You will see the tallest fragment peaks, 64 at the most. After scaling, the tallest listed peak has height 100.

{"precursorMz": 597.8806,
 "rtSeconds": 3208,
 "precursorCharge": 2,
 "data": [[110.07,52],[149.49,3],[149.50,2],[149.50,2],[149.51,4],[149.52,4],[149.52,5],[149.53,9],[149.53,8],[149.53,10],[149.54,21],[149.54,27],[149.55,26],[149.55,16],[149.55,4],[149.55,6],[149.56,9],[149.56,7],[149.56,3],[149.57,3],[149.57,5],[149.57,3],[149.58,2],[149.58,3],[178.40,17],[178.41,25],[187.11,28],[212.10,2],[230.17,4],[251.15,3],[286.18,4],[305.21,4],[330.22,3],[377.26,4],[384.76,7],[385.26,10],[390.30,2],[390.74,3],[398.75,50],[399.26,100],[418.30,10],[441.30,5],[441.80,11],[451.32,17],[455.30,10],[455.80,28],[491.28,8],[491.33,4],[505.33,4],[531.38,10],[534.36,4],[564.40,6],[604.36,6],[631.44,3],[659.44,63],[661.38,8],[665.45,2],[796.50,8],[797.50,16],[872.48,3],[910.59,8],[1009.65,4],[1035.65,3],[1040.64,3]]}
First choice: [TMTpro]-IIQHLVPA
Conf.: 95%
Monoisotopic mass: 1193.7457 Da
Error: +0.8 ppm
Bond coverage: 6 of 7
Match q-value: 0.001
Protein: Mini-chromosome maintenance complex-binding protein (MCMBP, Q9BTE3)
Position in protein: 409-416
Cleavage: one end was not made by the enzyme
Fragment ions: imm(H) = 110.07, y2 = 187.11, int(HL) = 251.15, y3 = 286.18, cleaved tag = 305.21, a1 = 390.30, b4²⁺ = 398.75, b1 = 418.30, b5²⁺ = 455.30, b2 = 531.38, a3 = 631.44, b3 = 659.44, b4 = 796.50

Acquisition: The sample material stems from Homo sapiens. Conditions of this sample: strain: HCT116; material: cell lysate; extract: soluble fraction after 48-58 °C heat gradient; multiplexed treatments: water control, O-acetyl-ADP-ribose, ADP-ribose, nicotinamide, NAD, AMP (1 mM each). Peptides were generated by digestion with trypsin. Acquired on Orbitrap Fusion Lumos with HCD.